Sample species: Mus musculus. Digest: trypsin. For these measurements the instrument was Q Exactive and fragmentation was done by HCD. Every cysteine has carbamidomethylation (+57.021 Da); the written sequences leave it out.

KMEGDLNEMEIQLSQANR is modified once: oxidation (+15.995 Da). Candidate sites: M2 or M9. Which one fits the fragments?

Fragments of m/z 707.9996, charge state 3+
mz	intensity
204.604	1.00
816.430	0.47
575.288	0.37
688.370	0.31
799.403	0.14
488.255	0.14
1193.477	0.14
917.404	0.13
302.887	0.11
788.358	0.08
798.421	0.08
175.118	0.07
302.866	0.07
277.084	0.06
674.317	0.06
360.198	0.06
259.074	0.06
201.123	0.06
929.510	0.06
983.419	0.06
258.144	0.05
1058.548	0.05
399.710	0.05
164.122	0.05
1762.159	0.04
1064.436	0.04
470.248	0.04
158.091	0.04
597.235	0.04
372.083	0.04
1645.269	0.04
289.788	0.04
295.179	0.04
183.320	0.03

Supporting ion data: b6 at 674.317 and b7 at 788.358. Fit: M9, not M2. The site of modification is M9; the peptide is KMEGDLNEM[+15.9949]EIQLSQANR.

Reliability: secure, 99%
Peak annotations: 175.118 [y1] | 360.198 [y3] | 488.255 [y4] | 575.288 [y5] | 688.370 [y6] | 816.430 [y7] | 929.510 [y8] | 1058.548 [y9] | 674.317 [b6] | 788.358 [b7] | 917.404 [b8] | 1064.436 [b9] | 1193.477 [b10] | 158.091 [y1-NH3] | 470.248 [y4-H2O] | 798.421 [y7-H2O] | 799.403 [y7-NH3] | 399.710 [y7-H2O²⁺] | 201.123 [internal LS] | 259.074 [internal EM[+15.9949]-H2O] | 277.084 [internal EM[+15.9949]]